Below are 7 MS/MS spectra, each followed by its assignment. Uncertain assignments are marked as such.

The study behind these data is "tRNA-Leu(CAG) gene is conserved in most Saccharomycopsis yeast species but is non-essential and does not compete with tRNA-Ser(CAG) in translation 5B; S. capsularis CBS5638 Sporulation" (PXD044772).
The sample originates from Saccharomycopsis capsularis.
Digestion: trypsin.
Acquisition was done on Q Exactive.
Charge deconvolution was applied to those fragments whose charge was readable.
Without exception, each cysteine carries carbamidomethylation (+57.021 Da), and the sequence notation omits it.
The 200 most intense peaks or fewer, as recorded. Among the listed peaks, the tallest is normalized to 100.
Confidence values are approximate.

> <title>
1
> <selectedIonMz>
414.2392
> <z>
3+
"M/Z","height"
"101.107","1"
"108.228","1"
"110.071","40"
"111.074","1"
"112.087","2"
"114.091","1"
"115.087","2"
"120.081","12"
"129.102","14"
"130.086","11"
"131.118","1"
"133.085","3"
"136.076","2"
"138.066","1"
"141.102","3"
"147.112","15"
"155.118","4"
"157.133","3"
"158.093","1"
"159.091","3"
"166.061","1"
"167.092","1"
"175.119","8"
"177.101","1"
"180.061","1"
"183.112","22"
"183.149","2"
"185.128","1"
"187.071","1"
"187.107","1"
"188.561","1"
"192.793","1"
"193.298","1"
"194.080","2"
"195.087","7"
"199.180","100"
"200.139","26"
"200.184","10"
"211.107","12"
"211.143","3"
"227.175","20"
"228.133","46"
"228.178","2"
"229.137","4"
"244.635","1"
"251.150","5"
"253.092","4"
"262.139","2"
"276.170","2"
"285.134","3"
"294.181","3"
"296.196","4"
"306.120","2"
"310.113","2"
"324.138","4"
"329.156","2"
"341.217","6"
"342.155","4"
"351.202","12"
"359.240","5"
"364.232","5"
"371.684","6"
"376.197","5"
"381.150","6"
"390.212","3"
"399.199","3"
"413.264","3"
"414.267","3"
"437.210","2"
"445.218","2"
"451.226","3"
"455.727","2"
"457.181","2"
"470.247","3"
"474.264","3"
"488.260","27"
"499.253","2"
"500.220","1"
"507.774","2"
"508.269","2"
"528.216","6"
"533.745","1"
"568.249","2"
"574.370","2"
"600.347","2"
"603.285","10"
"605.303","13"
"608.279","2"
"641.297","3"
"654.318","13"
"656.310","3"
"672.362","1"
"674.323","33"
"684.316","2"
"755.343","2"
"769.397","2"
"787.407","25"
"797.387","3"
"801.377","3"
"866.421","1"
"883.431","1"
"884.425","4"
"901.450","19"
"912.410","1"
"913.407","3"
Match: LILNIADHGFK
Confidence: confident
Ions assigned: a2 = 199.180; internal LN = 228.133; imm H = 110.071; y6 = 674.323; y4 = 488.260; internal LN-CO = 200.139; y7 = 787.407; b2 = 227.175; y8 = 901.450; y1 = 147.112; y1-H2O = 129.102; imm F = 120.081; y3 = 351.202; y1-NH3 = 130.086; a2 isotope = 200.184; y5 = 603.285; internal HG = 195.087; internal ILN = 341.217; internal ADHG = 381.150; internal DH = 253.092; internal LN isotope = 229.137; internal HGF = 342.155; y8-NH3 = 884.425; y2 = 294.181; b9²⁺ = 474.264; y4-H2O = 470.247; y6-H2O = 656.310; internal IA-CO = 157.133; y8²⁺ = 451.226; y2-H2O = 276.170; y6-NH3²⁺ = 329.156; y7-H2O = 769.397; b2 isotope = 228.178; y9²⁺ = 507.774; y9-NH3²⁺ = 499.253; internal DHG = 310.113; internal IADH = 437.210; internal DHGF = 457.181; y4²⁺ = 244.635; imm H isotope = 111.074; y8-H2O = 883.431; internal AD = 187.071; internal IA = 185.128; imm K = 101.107; internal HG-CO = 167.092

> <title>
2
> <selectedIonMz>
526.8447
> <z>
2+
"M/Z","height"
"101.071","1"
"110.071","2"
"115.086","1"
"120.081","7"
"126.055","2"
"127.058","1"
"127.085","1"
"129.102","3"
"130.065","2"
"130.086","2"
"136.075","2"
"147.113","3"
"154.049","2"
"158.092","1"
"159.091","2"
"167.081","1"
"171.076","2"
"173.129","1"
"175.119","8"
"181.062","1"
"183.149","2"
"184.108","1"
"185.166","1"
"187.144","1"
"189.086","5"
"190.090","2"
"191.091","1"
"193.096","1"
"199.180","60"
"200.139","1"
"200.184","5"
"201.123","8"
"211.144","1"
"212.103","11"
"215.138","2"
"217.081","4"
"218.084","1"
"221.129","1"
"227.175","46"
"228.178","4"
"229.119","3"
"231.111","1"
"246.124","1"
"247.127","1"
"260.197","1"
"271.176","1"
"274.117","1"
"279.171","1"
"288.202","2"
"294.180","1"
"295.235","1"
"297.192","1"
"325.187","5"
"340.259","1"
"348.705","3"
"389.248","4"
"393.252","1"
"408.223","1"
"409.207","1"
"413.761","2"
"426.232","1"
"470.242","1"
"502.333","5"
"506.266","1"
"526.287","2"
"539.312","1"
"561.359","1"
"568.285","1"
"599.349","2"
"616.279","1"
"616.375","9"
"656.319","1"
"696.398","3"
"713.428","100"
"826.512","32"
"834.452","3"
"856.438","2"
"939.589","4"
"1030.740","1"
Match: IILPNITLR
Confidence: confident
Ions assigned: y6 = 713.428; a2 = 199.180; b2 = 227.175; y7 = 826.512; internal PN = 212.103; y5 = 616.375; y1 = 175.119; a2 isotope = 200.184; internal LPN = 325.187; y4 = 502.333; y3 = 389.248; b2 isotope = 228.178; y8 = 939.589; y6-NH3²⁺ = 348.705; y6-NH3 = 696.398; y5-NH3 = 599.349; y7²⁺ = 413.761; internal IT = 215.138; internal LP-CO = 183.149; y2 = 288.202; internal LP = 211.144; internal IT-CO = 187.144; internal PNIT = 426.232; y1-NH3 = 158.092; y2-NH3 = 271.176; b3 = 340.259; internal PN-CO = 184.108

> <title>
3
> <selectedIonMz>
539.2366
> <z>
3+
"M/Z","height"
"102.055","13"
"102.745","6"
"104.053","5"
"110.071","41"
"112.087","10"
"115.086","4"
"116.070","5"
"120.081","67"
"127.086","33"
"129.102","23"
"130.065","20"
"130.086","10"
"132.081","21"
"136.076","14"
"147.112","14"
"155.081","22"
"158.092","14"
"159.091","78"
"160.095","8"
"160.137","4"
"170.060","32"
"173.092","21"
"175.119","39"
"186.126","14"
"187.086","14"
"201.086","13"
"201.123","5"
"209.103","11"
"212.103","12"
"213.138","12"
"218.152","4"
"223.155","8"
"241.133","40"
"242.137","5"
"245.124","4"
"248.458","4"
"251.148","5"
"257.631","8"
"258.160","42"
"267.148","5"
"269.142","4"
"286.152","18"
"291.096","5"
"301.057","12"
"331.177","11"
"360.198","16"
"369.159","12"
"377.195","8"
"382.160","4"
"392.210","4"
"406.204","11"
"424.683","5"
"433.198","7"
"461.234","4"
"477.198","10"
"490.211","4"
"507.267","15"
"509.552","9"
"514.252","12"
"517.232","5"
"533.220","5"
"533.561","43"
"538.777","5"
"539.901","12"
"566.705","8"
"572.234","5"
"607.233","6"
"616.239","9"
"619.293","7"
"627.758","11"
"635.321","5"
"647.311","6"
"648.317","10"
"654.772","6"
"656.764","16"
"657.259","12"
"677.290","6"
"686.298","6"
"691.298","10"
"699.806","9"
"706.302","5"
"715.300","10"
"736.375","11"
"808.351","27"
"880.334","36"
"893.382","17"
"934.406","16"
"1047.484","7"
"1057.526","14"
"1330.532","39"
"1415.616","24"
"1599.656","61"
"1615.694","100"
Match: WVVVGAENMGEGSSR plus a potassium ion in place of a proton (+37.956 Da), site not determined
Confidence: fairly confident
Ions assigned: imm W = 159.091; precursor-NH3³⁺ = 533.561; a2 = 258.160; y1 = 175.119; y13 = 1330.532; b2 = 286.152; b8 = 893.382; y13-H2O²⁺ = 656.764; y1-NH3 = 158.092; imm E = 102.055; y3-H2O = 331.177; y4 = 406.204; y14²⁺ = 715.300; imm R-NH3 = 112.087; y12²⁺ = 616.239; y11²⁺ = 566.705; imm W isotope = 160.095; y12-H2O²⁺ = 607.233; y14-H2O²⁺ = 706.302; y5-H2O = 517.232; imm M = 104.053; precursor-H2O³⁺ = 533.220; y2-NH3 = 245.124

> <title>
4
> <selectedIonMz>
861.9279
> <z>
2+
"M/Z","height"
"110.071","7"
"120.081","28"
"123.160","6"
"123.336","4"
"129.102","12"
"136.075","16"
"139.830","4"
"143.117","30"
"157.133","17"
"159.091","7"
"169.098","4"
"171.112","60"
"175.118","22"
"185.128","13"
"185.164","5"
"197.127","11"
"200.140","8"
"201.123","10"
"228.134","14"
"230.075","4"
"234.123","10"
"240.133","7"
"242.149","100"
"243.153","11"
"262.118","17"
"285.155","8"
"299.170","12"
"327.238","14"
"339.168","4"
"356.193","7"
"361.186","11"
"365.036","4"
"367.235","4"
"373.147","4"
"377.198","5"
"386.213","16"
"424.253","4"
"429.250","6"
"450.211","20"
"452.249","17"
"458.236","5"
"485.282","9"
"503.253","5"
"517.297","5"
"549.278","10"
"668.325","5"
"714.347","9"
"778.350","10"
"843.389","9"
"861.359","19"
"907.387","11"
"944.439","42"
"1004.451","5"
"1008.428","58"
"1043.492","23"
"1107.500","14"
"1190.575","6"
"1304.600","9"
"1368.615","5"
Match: no confident match

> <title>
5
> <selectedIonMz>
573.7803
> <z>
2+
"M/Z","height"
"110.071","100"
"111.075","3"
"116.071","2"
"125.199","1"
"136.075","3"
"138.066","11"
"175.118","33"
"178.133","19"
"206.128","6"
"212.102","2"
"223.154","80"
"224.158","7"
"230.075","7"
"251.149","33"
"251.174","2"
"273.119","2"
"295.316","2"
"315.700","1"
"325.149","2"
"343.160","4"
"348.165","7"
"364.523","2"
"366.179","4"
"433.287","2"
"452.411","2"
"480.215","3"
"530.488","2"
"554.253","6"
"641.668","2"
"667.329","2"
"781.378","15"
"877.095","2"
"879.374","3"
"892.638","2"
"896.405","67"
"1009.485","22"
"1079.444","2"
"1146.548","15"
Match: unassigned

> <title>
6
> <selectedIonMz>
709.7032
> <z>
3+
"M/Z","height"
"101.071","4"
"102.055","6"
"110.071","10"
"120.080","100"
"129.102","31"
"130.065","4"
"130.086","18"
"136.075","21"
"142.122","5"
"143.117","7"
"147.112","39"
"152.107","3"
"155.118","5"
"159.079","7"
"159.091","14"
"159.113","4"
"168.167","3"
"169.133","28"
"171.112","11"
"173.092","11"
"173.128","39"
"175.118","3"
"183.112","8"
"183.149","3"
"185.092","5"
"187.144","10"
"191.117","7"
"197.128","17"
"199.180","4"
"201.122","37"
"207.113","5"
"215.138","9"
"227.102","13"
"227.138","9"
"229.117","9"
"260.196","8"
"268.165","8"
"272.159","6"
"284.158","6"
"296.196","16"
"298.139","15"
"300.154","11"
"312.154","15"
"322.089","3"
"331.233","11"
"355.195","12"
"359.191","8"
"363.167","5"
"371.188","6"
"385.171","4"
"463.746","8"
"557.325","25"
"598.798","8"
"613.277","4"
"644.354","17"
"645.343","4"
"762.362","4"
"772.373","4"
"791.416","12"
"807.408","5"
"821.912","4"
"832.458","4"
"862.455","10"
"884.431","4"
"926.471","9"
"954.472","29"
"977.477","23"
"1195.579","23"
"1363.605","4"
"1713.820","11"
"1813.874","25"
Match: LSITAVEAFPVDAFSPEAIK and a sodium ion in place of a proton (+21.982 Da), position not fixed by the fragments
Confidence: fairly confident
Ions assigned: imm F = 120.080; a2 = 173.128; y1 = 147.112; b2 = 201.122; y1-H2O = 129.102; b9 = 954.472; internal PV-CO = 169.133; y5 = 557.325; y17 = 1813.874; y9 = 977.477; y1-NH3 = 130.086; y6 = 644.354; internal PV = 197.128; b3-H2O = 296.196; internal PE = 227.102; y7 = 791.416; y3 = 331.233; internal TA = 173.092; internal AV = 171.112; internal IT-CO = 187.144; y8 = 862.455; internal IT = 215.138; y2 = 260.196; b2-H2O = 183.112; internal AV-CO = 143.117; internal TAV = 272.159; imm E = 102.055; b8 = 807.408

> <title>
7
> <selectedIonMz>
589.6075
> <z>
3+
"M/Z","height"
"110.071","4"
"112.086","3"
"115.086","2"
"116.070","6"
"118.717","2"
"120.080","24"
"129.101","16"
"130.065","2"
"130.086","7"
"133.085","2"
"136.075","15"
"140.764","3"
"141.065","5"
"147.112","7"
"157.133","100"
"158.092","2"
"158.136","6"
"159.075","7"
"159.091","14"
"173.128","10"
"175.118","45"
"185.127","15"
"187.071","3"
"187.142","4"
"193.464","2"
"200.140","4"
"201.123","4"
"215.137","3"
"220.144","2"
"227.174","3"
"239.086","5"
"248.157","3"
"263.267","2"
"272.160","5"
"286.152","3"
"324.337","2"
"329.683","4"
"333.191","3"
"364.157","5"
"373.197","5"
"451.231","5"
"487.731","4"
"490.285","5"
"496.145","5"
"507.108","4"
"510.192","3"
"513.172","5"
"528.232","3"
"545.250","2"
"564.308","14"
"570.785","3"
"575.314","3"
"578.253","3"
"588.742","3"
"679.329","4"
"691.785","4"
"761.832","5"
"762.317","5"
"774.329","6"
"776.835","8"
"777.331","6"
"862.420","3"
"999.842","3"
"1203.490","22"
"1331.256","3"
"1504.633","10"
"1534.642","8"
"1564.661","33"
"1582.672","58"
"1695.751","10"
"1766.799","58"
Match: AISIMNSFVSDIFER with a calcium ion in place of two protons (+37.947 Da); the site is not settled
Confidence: fairly confident
Ions assigned: a2 = 157.133; precursor = 1766.799; y13 = 1582.672; y1 = 175.118; y13-H2O = 1564.661; imm F = 120.080; b11 = 1203.490; b2 = 185.127; y4 = 564.308; y14 = 1695.751; internal IS-CO = 173.128; a2 isotope = 158.136; b3 = 272.160; y3 = 451.231; internal IS = 201.123; y11²⁺ = 691.785; imm R-NH3 = 112.086; y13³⁺ = 528.232; y2-H2O = 286.152; y1-NH3 = 158.092